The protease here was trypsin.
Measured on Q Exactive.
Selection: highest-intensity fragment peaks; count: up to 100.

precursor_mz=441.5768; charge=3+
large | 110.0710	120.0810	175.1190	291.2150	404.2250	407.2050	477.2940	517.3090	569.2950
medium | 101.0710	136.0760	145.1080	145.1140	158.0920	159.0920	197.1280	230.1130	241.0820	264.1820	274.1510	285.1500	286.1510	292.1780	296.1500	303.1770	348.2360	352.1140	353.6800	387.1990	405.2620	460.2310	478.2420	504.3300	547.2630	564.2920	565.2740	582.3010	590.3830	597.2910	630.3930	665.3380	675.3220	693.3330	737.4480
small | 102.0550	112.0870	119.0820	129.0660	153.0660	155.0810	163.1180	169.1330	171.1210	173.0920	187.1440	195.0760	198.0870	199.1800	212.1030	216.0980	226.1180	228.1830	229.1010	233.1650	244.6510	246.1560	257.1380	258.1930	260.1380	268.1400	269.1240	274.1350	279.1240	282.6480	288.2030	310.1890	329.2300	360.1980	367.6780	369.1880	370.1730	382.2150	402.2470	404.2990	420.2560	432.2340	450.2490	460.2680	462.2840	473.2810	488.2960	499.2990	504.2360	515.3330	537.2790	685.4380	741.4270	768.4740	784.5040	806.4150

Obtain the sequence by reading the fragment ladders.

Neutral precursor mass: 1321.709 Da, from m/z 441.5768 at charge 3+.

y series read C-terminus first; origin at water plus a proton (19.018):
y1 175.1190: +156.1012 = R
y2 303.1770: +128.0580 = Q
y3 404.2250: +101.0480 = T
y4 517.3090: +113.0840 = L/I
y5 630.3930: +113.0840 = L/I
Subtract the last y ion from the whole peptide (MH+): 692.32 = an unread stretch

b series, read from the N-terminus, beginning at a proton (1.007):
b1 292.1780: +291.1707 = F with the terminal +144.10
b2 407.2050: +115.0270 = tentatively D
b3 478.2420: +71.0370 = A
b4 565.2740: +87.0320 = S
b5 693.3330: +128.0590 = Q
b6 806.4150: +113.0820 = L/I

Reading, N- to C-terminus: (itraq4)-F<115.0270>ASQLLTQR (unresolved stretches are given as masses). Leu and Ile weigh the same, so both are written L.

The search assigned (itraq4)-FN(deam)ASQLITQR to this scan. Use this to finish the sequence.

The gap of 115.0270 is N(deam), calculated 115.027.
The peptide's calculated mass is 1321.711 Da.

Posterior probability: 99%
Marked peaks: {"y1": 175.1190, "y2": 303.1770, "y3": 404.2250, "y4": 517.3090, "y5": 630.3930, "b1": 292.1780, "b2": 407.2050, "b3": 478.2420, "b4": 565.2740, "b5": 693.3330, "b6": 806.4150, "y1-NH3": 158.0920, "y2-NH3": 286.1510, "y3-NH3": 387.1990, "y4-H2O": 499.2990, "y6-NH3": 741.4270, "b3-H2O": 460.2310, "b4-H2O": 547.2630, "b5-H2O": 675.3220, "a1": 264.1820, "a3": 450.2490, "a4": 537.2790, "a5": 665.3380, "internal SQ-H2O": 198.0870, "internal TQ-H2O": 212.1030, "internal SQ": 216.0980, "internal TQ": 230.1130, "imm. Q": 101.0710, "imm. R-NH3": 112.0870, "imm. F": 120.0810, "cleaved tag": 145.1080}